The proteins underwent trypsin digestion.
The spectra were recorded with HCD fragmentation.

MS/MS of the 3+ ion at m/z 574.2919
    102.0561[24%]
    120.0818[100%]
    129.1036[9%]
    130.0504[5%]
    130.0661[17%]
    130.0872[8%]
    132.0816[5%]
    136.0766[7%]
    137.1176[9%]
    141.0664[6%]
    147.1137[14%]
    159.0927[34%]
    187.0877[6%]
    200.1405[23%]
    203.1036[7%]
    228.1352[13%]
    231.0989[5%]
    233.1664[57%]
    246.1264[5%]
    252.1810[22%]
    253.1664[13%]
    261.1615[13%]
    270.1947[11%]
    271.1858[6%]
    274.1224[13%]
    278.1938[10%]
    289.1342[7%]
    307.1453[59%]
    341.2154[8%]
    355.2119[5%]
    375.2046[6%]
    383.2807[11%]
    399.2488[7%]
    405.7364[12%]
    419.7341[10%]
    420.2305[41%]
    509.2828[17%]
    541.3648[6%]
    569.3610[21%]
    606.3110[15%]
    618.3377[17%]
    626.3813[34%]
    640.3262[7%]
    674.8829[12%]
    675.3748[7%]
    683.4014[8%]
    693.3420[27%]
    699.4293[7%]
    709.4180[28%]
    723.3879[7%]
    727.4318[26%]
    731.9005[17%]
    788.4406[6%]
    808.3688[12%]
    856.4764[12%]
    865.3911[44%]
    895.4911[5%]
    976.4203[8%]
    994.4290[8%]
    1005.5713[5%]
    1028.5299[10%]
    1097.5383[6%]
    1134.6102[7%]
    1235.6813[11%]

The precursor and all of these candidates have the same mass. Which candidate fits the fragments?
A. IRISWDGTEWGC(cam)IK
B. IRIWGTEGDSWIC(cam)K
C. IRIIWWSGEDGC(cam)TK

Answer: B (IRIWGTEGDSWIC(cam)K).

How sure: firm
Marked peaks: imm(E) 102.0561 | y1-H2O 129.1036 | y1-NH3 130.0872 | y1 147.1137 | imm(W) 159.0927 | internal-TE-CO 203.1036 | internal-TE 231.0989 | internal-SW-CO 246.1264 | b2-H2O 252.1810 | b2-NH3 253.1664 | b2 270.1947 | internal-SW 274.1224 | y2-H2O 289.1342 | y2 307.1453 | b6-H2O++ 355.2119 | b3 383.2807 | b7-H2O++ 419.7341 | y3 420.2305 | a4 541.3648 | b4 569.3610 | y4 606.3110 | b5 626.3813 | y5 693.3420 | b6-H2O 709.4180 | b6 727.4318 | y6 808.3688 | b7 856.4764 | y7 865.3911 | b8-H2O 895.4911 | y8-H2O 976.4203 | y8 994.4290 | b9 1028.5299 | b10-H2O 1097.5383